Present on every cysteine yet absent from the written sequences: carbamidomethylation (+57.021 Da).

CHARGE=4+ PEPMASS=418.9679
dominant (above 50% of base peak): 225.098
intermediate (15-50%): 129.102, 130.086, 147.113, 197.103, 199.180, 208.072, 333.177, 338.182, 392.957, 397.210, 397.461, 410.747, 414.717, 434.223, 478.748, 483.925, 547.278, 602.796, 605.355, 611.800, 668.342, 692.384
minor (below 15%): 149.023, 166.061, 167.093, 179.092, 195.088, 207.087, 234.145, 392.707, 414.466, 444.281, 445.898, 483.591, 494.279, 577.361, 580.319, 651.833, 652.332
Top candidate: SHLIEHQRTHTGEK
Chance of being right: 0.99
Modifications: none
Formula: C70H113N25O23
Monoisotopic mass: 1671.8441 Da
Mass error: -1.0 ppm
Explained intensity: 67%
Bonds covered: 10 of 13
Observed mass: 1671.842 Da
Order taken from the database: R8-H10, G12-E13
Peaks accounted for: 129.102 y1-H2O, 130.086 y1-NH3, 147.113 y1, 167.093 y3++, 197.103 a2, 207.087 b2-H2O, 225.098 b2, 333.177 y3, 338.182 b3, 397.210 y13++++, 397.461 y13++++ iso1, 414.466 p-H2O++++, 414.717 y7++, 434.223 y4, 445.898 y11+++, 478.748 y8++, 483.591 y12+++, 483.925 y12+++ iso1, 547.278 y9++, 602.796 y10-H2O++, 611.800 y10++, 668.342 y11++

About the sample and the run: Species of origin: Homo sapiens. Sample details: strain: U2OS; treatment: hydroxyurea; time: 24 h; extract: His10-SUMO-2 conjugate purification (denaturing). enzyme=trypsin. Method used for fragmentation: HCD.